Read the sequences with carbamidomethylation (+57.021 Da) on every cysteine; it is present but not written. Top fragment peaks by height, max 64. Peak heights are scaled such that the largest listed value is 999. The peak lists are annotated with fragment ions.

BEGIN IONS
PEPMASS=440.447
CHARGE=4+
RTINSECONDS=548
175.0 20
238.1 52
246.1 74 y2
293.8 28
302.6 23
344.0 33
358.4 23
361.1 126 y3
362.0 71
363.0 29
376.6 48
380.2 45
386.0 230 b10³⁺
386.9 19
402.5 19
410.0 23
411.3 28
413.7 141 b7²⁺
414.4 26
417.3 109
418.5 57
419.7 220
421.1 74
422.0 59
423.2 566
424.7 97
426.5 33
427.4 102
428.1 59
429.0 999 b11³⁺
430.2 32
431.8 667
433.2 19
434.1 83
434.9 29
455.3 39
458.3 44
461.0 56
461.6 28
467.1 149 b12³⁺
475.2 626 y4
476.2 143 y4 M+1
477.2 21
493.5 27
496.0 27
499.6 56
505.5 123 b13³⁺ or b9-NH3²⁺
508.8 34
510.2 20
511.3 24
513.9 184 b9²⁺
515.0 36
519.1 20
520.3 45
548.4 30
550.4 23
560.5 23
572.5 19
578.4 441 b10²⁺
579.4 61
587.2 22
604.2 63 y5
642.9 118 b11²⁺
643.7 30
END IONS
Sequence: PYHKPDSSNEENDAR
Confidence: 99%
Could also be: -
Formula: C72H107N23O29 | Calculated monoisotopic mass: 1757.7605 Da | Cleavages seen: 6 of 14 | Cleavage: one end was not made by the enzyme | Order not shown by the fragments: P1-S7, S8-N9, A14-R15

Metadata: Conditions of this sample: run type: standard; material: synthetic tryptic peptide pool. Peptides were fragmented with CID and the spectra were recorded on Orbitrap Fusion ETD. Fragment m/z values are accurate only to about 0.5. Material: synthetic peptides.